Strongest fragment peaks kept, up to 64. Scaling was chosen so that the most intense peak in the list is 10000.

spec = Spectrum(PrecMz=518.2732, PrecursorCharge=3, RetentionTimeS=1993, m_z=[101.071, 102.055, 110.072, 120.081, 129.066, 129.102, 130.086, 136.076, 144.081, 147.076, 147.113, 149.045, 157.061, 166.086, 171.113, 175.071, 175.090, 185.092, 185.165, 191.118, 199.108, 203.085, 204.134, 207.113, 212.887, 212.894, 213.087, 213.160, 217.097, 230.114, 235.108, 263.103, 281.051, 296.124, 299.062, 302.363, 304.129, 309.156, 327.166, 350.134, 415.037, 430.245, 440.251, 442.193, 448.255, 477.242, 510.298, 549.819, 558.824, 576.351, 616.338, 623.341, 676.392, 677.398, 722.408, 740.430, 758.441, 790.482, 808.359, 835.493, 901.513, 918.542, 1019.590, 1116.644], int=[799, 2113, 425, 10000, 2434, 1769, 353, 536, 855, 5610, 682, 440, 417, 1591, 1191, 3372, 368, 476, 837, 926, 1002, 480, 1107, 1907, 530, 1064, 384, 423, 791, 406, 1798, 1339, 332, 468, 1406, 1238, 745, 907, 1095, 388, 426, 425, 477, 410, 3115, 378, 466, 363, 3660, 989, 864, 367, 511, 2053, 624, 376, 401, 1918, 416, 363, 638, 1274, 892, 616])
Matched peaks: 147.113 y1 | 204.134 y2 | 448.255 y4 | 576.351 y5 | 677.398 y6 | 790.482 y7 | 918.542 y8 | 1019.590 y9 | 510.298 y9^2 | 1116.644 y10 | 558.824 y10^2 | 616.338 y11^2 | 175.071 b2 | 129.102 y1-H2O | 130.086 y1-NH3 | 430.245 y4-H2O | 901.513 y8-NH3 | 549.819 y10-H2O^2 | 157.061 b2-H2O | 304.129 b3-H2O | 147.076 a2 | 171.113 int PT-CO | 185.092 int DP-CO | 199.108 int PT | 207.113 int SF-CO | 213.087 int DP | 217.097 int SF-H2O | 230.114 int TQ | 235.108 int SF | 263.103 int FD | 309.156 int PTQ-H2O | 327.166 int PTQ | 350.134 int SFD | 440.251 int PTQL | 442.193 int DPTQ | 101.071 imm. Q | 120.081 imm. F
Match: SSFDPTQLTKPFGK, probability 0.99
Molecular formula: C71H109N17O22; Calculated monoisotopic mass: 1551.7933 Da; Error: +2.9 ppm; Explained intensity: 73%; Backbone bonds with an ion: 11 of 13; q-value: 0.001; Measured neutral mass: 1551.798 Da

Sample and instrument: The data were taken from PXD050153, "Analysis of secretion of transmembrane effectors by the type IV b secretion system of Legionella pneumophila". Organism(s): Legionella pneumophila. Digestion was done with trypsin. Fragmentation was carried out by HCD, with Q Exactive as the instrument.